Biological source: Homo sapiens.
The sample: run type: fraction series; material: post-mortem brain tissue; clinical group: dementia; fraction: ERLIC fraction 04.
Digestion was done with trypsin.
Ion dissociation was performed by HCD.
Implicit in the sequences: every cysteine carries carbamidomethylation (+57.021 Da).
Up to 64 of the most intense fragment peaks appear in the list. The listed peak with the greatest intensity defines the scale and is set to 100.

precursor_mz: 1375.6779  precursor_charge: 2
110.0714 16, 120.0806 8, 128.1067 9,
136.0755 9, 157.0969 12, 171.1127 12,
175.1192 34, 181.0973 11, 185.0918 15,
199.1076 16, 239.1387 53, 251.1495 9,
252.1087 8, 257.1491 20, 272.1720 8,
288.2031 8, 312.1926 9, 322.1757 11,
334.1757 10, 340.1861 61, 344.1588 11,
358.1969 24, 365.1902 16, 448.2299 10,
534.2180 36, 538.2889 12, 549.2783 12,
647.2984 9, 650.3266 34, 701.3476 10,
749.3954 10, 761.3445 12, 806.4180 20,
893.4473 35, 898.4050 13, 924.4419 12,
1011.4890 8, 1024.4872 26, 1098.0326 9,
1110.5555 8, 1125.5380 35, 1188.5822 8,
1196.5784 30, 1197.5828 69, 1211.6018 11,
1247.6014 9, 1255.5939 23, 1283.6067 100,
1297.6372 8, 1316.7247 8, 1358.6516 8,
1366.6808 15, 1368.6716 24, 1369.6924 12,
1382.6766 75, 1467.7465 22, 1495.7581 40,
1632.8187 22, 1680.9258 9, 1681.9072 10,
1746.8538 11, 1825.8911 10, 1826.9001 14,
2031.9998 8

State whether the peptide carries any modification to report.
Yes, the peptide is modified: acetylation on the N-terminus.

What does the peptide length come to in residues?
25 amino acid residues.

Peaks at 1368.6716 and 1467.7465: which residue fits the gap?
Here the gap is 99.0749, a match for valine (V) with its residue mass of 99.0684.

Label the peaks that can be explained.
{"y1 +R": 175.1192, "y2 +L": 288.2031, "y3 +C": 448.2299, "y4 +T": 549.2783, "y5 +T": 650.3266, "y6 +V": 749.3954, "y7 +G": 806.4180, "y8 +S": 893.4473, "y9 +M": 1024.4872, "y10 +T": 1125.5380, "y11 +A": 1196.5784, "y12 +S": 1283.6067, "y13 +V": 1382.6766, "y14 +L": 1495.7581, "y15 +H": 1632.8187, "y16 +N": 1746.8538, "y19 +GDL": 2031.9998, "y20++ +Y": 1098.0326, "y23++ +TPT": 1247.6014, "b2 +[Acetyl]-LT": 257.1491, "b3 +T": 358.1969, "b11": 1255.5939, "b12 +L": 1368.6716, "b13 +V": 1467.7465, "b2-H2O": 239.1387, "b3-H2O": 340.1861, "b5-H2O": 538.2889, "b6-H2O": 701.3476, "a1": 128.1067, "parent-H2O++": 1366.6808, "int GV": 157.0969, "int TP-CO": 171.1127, "int TP-H2O": 181.0973, "int TP": 199.1076, "int HL": 251.1495, "int NH": 252.1087, "int LNH": 365.1902, "int PTYGD": 534.2180, "int PTYGDL": 647.2984, "imm(H)": 110.0714, "imm(Y)": 136.0755}

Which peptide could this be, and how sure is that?
[Acetyl]-LTTPTYGDLNHLVSATMSGVTTCLR (secure)

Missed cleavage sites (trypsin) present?
Zero missed sites.